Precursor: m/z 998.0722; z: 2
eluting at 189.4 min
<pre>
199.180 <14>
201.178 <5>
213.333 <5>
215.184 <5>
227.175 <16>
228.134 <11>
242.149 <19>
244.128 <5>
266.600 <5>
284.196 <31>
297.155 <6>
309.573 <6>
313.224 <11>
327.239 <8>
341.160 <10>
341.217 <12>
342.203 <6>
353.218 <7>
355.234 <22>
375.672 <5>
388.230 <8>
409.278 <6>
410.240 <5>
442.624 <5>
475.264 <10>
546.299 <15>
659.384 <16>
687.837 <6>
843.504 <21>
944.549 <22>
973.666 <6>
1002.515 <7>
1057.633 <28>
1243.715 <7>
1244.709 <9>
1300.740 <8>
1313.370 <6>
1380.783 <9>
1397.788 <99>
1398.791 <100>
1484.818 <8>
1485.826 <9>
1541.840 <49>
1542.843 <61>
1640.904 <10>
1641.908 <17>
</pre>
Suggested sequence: LLGAVGSPGWLTALLASGVGR, probability 0.99
Mods: none
Chemical formula: C91H151N25O25
Calculated monoisotopic mass: 1994.1313 Da
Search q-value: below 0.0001
Protein's organism: Chlorobaculum tepidum
Annotated peaks: 199.180 is a2 | 227.175 is b2 | 228.134 is int(GAV) | 242.149 is int(LGA) | 244.128 is int(VGS) | 284.196 is b3 | 327.239 is a4 | 341.160 is int(PGW) | 341.217 is int(LGAV) | 355.234 is b4 | 388.230 is y4 | 475.264 is y5 | 546.299 is y6 | 659.384 is y7 | 843.504 is y9 | 944.549 is y10 | 1057.633 is y11 | 1243.715 is y12 | 1244.709 is y12 iso1 | 1300.740 is y13 | 1397.788 is y14 | 1398.791 is y14 iso1 | 1484.818 is y15 | 1485.826 is y15 iso1 | 1541.840 is y16 | 1542.843 is y16 iso1 | 1640.904 is y17 | 1641.908 is y17 iso1

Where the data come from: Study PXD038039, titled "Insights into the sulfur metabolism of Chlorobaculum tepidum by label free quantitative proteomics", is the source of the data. The sample material stems from Chlorobaculum tepidum TLS. Conditions of this sample: material: whole cell lysate; time: 40 hours post incubation. Cleavage enzyme: trypsin. Precursors were fragmented using HCD.